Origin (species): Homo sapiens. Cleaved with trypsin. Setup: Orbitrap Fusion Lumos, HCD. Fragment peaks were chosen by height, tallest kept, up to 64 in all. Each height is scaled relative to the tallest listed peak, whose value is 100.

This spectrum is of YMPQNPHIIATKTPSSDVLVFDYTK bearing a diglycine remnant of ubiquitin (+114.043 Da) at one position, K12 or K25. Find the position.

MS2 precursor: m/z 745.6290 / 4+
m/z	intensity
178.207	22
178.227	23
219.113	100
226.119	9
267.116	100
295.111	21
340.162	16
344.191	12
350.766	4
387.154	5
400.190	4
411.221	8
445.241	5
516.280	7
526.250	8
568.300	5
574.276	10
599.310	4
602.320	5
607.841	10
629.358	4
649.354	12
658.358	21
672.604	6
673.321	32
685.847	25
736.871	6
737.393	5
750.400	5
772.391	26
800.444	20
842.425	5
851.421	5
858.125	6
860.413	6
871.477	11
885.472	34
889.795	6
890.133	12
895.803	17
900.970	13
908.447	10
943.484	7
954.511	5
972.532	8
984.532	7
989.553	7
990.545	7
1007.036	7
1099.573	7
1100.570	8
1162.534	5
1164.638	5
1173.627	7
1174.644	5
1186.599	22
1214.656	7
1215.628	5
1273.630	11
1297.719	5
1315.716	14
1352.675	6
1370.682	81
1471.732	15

The observation of y5 at 673.321, y7 at 885.472 and y12 at 1370.682 is consistent with K12 and inconsistent with K25. K12 is the site: YMPQNPHIIATK[GG]TPSSDVLVFDYTK.

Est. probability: 0.99
Marked peaks: {"y3": 411.221, "y4": 526.250, "y5": 673.321, "y6": 772.391, "y7": 885.472, "y8": 984.532, "y9": 1099.573, "y10": 1186.599, "y11": 1273.630, "y12": 1370.682, "y12++": 685.847, "y13": 1471.732, "y16++": 943.484, "y19+++": 750.400, "y20++": 1173.627, "y23+++": 895.803, "b2": 295.111, "y12-H2O": 1352.675, "a2": 267.116, "int(PQ)": 226.119, "int(PQN)": 340.162, "int(TK[GG])": 344.191, "int(PSSD)": 387.154, "int(TK[GG]T)": 445.241, "int(ATK[GG]T)": 516.280, "int(PQNPH)": 574.276, "y9 isotope": 1100.570}